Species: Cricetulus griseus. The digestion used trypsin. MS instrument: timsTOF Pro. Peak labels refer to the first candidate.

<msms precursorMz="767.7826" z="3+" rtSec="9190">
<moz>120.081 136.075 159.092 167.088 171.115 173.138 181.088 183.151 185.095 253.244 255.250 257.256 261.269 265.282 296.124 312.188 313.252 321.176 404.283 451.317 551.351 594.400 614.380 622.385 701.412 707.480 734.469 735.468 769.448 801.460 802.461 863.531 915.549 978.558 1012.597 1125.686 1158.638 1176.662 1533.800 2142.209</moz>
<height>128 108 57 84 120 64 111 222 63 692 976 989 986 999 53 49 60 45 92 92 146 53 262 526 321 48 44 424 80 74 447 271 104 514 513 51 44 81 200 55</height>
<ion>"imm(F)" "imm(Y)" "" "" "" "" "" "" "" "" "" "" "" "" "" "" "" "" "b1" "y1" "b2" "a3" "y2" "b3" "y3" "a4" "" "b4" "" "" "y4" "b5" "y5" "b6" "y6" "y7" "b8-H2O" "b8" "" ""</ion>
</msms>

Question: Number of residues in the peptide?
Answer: Its length is 15 residues.

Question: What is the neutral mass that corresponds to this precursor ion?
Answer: Computed: 2300.326 Da. Method: (m/z − 1.00728) × 3.

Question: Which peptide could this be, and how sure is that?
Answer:
* (tmtpro)-VFAIQDPTLPLTSYK(tmtpro) [99%]